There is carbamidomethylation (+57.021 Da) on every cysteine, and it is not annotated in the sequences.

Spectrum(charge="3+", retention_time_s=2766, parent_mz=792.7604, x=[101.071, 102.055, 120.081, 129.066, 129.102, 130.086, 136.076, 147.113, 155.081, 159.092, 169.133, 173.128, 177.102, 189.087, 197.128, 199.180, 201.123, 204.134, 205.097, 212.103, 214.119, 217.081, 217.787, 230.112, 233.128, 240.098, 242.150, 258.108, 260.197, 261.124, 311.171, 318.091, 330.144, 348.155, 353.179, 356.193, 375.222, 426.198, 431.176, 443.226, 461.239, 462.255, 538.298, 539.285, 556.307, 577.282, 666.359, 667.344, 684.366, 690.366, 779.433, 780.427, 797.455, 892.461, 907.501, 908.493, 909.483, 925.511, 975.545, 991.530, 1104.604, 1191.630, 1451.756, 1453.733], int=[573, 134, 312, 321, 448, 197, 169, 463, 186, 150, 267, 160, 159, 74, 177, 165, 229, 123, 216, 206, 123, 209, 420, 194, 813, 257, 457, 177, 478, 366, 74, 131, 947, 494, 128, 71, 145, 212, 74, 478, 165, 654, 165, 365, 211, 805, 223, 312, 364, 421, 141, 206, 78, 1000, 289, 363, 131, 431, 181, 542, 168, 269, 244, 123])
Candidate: QTVNLQLQPYSLVTTLN[+0.9840]SDLK (prob. 99%)
Monoisotopic mass: 2375.2584 Da; Backbone bonds with an ion: 16 of 20; From protein: Apolipoprotein B-100 (APOB, P04114); Neutral mass: 2375.259 Da
Interpreted peaks:
147.113,y1
260.197,y2
375.222,y3
462.255,y4
577.282,y5
690.366,y6
892.461,y8
991.530,y9
1104.604,y10
1191.630,y11
1451.756,y13
230.112,b2
443.226,b4
556.307,b5
684.366,b6
797.455,b7
925.511,b8
129.102,y1-H2O
130.086,y1-NH3
212.103,b2-H2O
311.171,b3-H2O
426.198,b4-NH3
538.298,b5-H2O
539.285,b5-NH3
666.359,b6-H2O
667.344,b6-NH3
779.433,b7-H2O
780.427,b7-NH3
907.501,b8-H2O
908.493,b8-NH3
101.071,a1
173.128,int. TV-CO
201.123,int. TV
214.119,int. VN
233.128,int. PY-CO
242.150,int. LQ
261.124,int. PY
318.091,int. N[+0.9840]SD
330.144,int. PYS-H2O
348.155,int. PYS
356.193,int. NLQ
431.176,int. LN[+0.9840]SD
461.239,int. PYSL
136.076,imm(Y)

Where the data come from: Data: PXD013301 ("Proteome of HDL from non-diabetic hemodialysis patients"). The sample was taken from Homo sapiens. Recorded for this sample: material: HDL from plasma; clinical group: hemodialysis, non-diabetic. Enzyme: trypsin. The mass spectrometer used for acquisition was Q Exactive.